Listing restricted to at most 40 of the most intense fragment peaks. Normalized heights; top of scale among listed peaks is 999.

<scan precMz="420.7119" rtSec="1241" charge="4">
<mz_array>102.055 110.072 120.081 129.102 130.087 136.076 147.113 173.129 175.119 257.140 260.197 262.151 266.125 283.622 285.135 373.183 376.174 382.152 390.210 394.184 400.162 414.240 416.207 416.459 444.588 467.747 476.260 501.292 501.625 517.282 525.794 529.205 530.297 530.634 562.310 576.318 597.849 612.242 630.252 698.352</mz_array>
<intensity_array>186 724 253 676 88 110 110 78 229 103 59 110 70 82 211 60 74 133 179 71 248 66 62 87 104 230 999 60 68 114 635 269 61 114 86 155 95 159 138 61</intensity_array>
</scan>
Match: HFDETVNRYKQSR
Confidence: 99%
Molecular formula: C72H110N24O23 | Calculated mass: 1678.8176 Da | Precursor mass error: +0.6 ppm | Intensity explained: 75% | Backbone bonds with an ion: 8 of 12 | Measured neutral mass: 1678.818 Da | Stretches of unproven order: H1-F2, N7-K10
Ion assignments: 102.055 is immonium E; 110.072 is immonium H; 120.081 is immonium F; 136.076 is immonium Y; 175.119 is y(1); 257.140 is a(2); 262.151 is y(2); 285.135 is b(2); 373.183 is y(3)-NH3; 382.152 is b(3)-H2O; 390.210 is y(3); 400.162 is b(3); 416.207 is precursor-H2O++++; 416.459 is precursor-NH3++++; 467.747 is y(7)-NH3++; 476.260 is y(7)++; 517.282 is y(8)-NH3++; 525.794 is y(8)++; 529.205 is b(4); 562.310 is internal NRYK; 576.318 is y(9)++; 612.242 is b(5)-H2O; 630.252 is b(5); 698.352 is y(11)++

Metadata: Organism: Homo sapiens. Experimental condition: strain: K562; material: nuclear fraction; extract: total protein; method: nanoLC-MS/MS Q Exactive Plus, data-dependent; fraction: unfractionated. The enzyme used for digestion was trypsin. For these spectra the fragmentation method was HCD.